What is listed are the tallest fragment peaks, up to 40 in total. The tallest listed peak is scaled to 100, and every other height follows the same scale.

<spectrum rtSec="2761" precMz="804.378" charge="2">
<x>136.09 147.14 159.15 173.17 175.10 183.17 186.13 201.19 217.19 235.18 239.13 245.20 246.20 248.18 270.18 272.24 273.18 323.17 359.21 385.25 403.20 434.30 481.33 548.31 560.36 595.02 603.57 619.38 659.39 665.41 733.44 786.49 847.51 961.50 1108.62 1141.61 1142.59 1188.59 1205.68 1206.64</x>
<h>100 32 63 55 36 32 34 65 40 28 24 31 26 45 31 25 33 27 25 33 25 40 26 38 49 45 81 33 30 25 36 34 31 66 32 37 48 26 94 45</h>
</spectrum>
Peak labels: 147.14 = y1, 159.15 = imm(W), 173.17 = a2, 183.17 = b2-H2O, 201.19 = b2, 248.18 = y2, 270.18 = b3-H2O, 385.25 = b4-H2O, 403.20 = b4, 434.30 = y3, 481.33 = y8(2+), 548.31 = y4, 603.57 = y10(2+), 619.38 = y5, 733.44 = y6, 847.51 = y7, 961.50 = y8, 1108.62 = y9, 1188.59 = y10-NH3, 1205.68 = y10, 1206.64 = y10 13C
Candidates:
1) LSSDPFNNNANWTK 0.99
Modified residues: none | Elemental formula: C70H102N20O24 | Calculated monoisotopic mass: 1606.7376 Da | Matched intensity: 57% | Bonds covered: 11 of 13 | Protein: 60S ribosomal protein L28, putative (Tb11.02.4050, Q385E9) | Position in protein: 27-40 | Taxon: Trypanosoma brucei | Measured neutral mass: 1606.741 Da | Order not shown by the fragments: L1-S2, S3-D4

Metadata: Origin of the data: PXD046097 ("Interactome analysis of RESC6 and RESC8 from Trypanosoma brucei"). Taxonomy: Trypanosoma brucei. Experimental condition: strain: procyclic form 29-13; material: mitochondrial extract; extract: streptavidin pulldown of biotinylated proteins; genotype: RESC6-TurboID, RESC14 RNAi. For digestion, trypsin was used. Which instrument and fragmentation? Orbitrap Fusion Lumos and HCD. Expect fragment mass errors of up to 0.5 m/z.